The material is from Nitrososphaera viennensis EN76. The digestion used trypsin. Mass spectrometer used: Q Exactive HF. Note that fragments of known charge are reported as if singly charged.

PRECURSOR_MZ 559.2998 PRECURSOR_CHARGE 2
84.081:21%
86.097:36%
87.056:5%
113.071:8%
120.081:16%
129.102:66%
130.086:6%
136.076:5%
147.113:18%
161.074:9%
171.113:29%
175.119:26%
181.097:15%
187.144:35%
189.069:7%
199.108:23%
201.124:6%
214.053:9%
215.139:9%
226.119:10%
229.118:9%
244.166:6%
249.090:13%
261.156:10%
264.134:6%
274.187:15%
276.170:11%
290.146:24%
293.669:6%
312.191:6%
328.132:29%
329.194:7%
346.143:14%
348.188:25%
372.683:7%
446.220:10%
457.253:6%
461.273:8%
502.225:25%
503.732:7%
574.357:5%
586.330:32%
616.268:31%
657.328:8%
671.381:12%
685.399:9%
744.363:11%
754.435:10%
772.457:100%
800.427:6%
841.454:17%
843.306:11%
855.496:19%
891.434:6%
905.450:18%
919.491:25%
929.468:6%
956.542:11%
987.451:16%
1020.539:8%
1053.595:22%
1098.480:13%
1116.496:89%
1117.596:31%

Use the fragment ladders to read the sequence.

The 2+ precursor ion, m/z 559.2998, has neutral mass 1116.585 Da.

y ladder (C-terminus first), start = water + proton (19.018):
y1 147.113: +128.095 = K
y2 261.156: +114.043 = N
y3 348.188: +87.032 = S
y4 461.273: +113.085 = L/I
y5 574.357: +113.084 = L/I
y7 772.457: +198.100 = possibly P + T (order not shown)
y8 919.491: +147.034 = M(+15.99)
y9 1020.539: +101.048 = T
From: last y ion; to: whole peptide (MH+); difference: 97.05 = P

The b series is read from the N-terminus and starts from a proton (1.007):
b2 199.108: +198.101 = possibly P + T (order not shown)
b3 346.143: +147.035 = M(+15.99)
b(n) 657.328: +311.185 = a gap that this step does not resolve

Putting the steps together: PTM[Oxidation]<198.100>LLSNK. This is not a full sequence. L is written for L/I.

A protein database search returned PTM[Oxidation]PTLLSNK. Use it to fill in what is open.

PT accounts for the 198.100 gap (calc. 198.100).
The whole peptide comes to 1116.585 Da, against 1116.585 measured.

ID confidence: high, 99%
Peak annotations: 772.457 is y7 | 129.102 is y1-H2O | 86.097 is imm. L/I | 1117.596 is precursor | 328.132 is b3-H2O | 171.113 is a2 | 348.188 is y3 | 919.491 is y8 | 199.108 is b2 | 84.081 is imm. K-NH3 | 855.496 is y8-CH4SO | 147.113 is y1 | 181.097 is b2-H2O | 346.143 is b3 | 956.542 is y9-CH4SO | 261.156 is y2 | 1020.539 is y9 | 461.273 is y4 | 657.328 is b6 | 130.086 is y1-NH3 | 312.191 is internal PTL | 574.357 is y5 | 87.056 is imm. N